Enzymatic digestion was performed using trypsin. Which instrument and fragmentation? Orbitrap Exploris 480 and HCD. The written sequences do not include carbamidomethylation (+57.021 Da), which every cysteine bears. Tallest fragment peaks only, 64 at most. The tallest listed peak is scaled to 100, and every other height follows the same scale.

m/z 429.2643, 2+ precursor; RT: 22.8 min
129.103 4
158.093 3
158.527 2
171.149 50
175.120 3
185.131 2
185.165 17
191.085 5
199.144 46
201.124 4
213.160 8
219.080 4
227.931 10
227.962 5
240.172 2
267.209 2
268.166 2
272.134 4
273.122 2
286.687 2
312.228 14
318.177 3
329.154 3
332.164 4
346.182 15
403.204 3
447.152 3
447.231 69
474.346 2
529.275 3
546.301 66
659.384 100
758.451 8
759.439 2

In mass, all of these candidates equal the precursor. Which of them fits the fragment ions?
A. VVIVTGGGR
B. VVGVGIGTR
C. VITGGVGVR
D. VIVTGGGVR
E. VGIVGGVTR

A.

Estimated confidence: 0.99
Explained peaks:
- 659.384: y7
- 447.231: y5
- 546.301: y6
- 171.149: a2
- 199.144: b2
- 185.165: internal VI-CO
- 346.182: y4
- 312.228: b3
- 758.451: y8
- 213.160: internal VI
- 272.134: y3-NH3
- 201.124: internal VT
- 329.154: y4-NH3
- 175.120: y1
- 158.093: y1-NH3
- 529.275: y6-NH3